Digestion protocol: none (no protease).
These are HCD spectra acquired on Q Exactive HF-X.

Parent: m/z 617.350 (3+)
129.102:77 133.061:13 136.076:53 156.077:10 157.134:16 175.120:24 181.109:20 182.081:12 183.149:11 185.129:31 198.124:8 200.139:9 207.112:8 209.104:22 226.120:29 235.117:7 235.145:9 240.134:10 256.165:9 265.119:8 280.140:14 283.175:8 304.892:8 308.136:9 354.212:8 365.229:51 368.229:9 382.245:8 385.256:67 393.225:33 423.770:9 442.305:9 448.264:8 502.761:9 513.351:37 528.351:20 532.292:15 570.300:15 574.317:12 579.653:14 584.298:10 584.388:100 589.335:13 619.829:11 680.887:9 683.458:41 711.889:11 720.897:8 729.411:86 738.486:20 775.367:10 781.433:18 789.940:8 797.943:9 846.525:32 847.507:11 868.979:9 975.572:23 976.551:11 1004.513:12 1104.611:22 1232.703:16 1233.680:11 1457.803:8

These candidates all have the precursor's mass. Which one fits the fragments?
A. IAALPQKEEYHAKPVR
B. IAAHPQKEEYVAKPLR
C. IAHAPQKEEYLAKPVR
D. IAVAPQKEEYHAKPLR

B, peptide IAAHPQKEEYVAKPLR.

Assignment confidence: confident, 99%
Fragment annotation:
| m/z | ion |
|---|---|
| 175.120 | y1 +R |
| 385.256 | y3 +PL |
| 513.351 | y4 +K |
| 584.388 | y5 +A |
| 683.458 | y6 +V |
| 846.525 | y7 +Y |
| 423.770 | y7^2 |
| 975.572 | y8 +E |
| 1104.611 | y9 +E |
| 1232.703 | y10 +K |
| 680.887 | y11^2 +Q |
| 1457.803 | y12 +P |
| 729.411 | y12^2 |
| 797.943 | y13^2 +H |
| 868.979 | y15^2 +AA |
| 579.653 | y15^3 |
| 185.129 | b2 +IA |
| 256.165 | b3 +A |
| 393.225 | b4 +H |
| 1004.513 | b9 |
| 502.761 | b9^2 |
| 584.298 | b10^2 +Y |
| 368.229 | y3-17 |
| 720.897 | y12-17^2 |
| 157.134 | a2 |
| 365.229 | a4 |
| 181.109 | int AH-28 |
| 198.124 | int PQ-28 |
| 200.139 | int AK |
| 209.104 | int AH |
| 226.120 | int PQ |
| 235.117 | int HP |
| 280.140 | int AAH |
| 354.212 | int PQK |
| 775.367 | int PQKEEY |
| 136.076 | Y immonium |